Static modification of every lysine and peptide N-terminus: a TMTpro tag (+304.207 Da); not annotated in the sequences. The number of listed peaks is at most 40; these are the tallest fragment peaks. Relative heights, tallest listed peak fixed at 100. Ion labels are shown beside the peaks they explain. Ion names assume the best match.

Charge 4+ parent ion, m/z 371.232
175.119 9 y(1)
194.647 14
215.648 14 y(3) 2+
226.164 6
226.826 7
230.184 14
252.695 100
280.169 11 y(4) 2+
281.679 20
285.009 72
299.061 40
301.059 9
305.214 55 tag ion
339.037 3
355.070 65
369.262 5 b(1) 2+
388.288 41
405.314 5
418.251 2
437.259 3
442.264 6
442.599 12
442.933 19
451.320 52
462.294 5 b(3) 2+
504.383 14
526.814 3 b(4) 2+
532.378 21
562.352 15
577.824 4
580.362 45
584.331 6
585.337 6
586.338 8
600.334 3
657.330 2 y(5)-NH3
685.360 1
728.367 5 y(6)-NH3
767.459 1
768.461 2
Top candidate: KADEVRR [0.90]
Modifications: only the fixed ones
Formula: C51[13C]14H114N16[15N]4O18
Theoretical neutral mass: 1480.8971 Da
Explained intensity: 15%
Bonds covered: 4 of 6
Protein match: Uncharacterized protein (Bd3062, Q6MIT6)
Neutral mass: 1480.899 Da
Residues whose order the peaks leave open: A2-D3, V5-R6

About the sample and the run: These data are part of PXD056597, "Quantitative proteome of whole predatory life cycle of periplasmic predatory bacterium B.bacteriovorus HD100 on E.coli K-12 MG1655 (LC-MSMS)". The biological material was derived from Bdellovibrio bacteriovorus HD100. Sample conditions: strain: HD100 and K-12 MG1655; material: cell pellet; genotype: wild type; medium: Ca/HEPES buffer. enzyme=trypsin. Acquisition instrument: Orbitrap Fusion Lumos.